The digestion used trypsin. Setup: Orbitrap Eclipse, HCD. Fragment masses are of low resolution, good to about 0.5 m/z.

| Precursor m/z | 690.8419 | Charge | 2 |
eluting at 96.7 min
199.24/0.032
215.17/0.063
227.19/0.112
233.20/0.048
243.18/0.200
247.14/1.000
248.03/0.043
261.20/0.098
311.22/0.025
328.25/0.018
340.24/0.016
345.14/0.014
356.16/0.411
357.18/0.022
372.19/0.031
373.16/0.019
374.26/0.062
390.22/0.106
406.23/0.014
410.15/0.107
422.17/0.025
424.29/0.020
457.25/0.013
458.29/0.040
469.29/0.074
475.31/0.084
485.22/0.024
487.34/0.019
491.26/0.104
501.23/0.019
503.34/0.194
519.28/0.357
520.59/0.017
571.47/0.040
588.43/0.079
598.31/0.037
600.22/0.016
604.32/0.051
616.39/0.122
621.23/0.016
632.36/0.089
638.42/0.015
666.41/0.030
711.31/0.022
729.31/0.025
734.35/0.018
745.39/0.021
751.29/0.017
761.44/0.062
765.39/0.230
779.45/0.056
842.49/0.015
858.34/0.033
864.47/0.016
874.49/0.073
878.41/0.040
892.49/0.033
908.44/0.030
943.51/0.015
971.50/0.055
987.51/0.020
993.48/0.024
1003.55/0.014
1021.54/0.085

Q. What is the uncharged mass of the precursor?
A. In daltons, 1379.669, from (m/z − 1.00728) × 2.

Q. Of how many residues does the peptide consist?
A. 11 amino acid residues.

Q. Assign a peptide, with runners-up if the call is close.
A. LELFLPEEYPM (0.99)

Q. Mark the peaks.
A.
* 215.17 = a2
* 243.18 = b2
* 247.14 = y2
* 328.25 = a3
* 356.16 = b3
* 357.18 = b3 13C
* 410.15 = y3
* 475.31 = a4
* 485.22 = b4-H2O
* 503.34 = b4
* 588.43 = a5
* 598.31 = b5-H2O
* 616.39 = b5
* 765.39 = y6
* 842.49 = b7
* 878.41 = y7
* 971.50 = b8

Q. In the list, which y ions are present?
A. y2, y3, y6 and y7.

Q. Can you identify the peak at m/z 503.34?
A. The signal at m/z 503.34 is annotated b4: the first 4 residues (LELF), charge 1+.

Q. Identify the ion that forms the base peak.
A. m/z 247.14 represents y2, namely the last 2 residues (PM), charge 1+.